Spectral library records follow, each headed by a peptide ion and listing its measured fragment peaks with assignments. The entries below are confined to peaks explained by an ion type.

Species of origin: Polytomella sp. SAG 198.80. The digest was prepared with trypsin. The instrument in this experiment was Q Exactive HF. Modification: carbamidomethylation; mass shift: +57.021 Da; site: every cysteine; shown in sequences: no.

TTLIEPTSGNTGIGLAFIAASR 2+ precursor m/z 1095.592
298.175	3% "b3-H2O"
316.185	2% "b3"
404.224	2% "y4"
664.374	1% "y6"
735.415	4% "y7"
816.929	5% "y17²⁺"
905.519	11% "y9"
1018.591	1% "y10"
1075.624	8% "y11"
1176.653	5% "y12"
1347.743	10% "y14"
1434.749	12% "y15"
1535.797	8% "y16"
1615.824	7% "y17-NH3"
1632.864	100% "y17"
1761.880	19% "y18"
Estimated confidence: 99%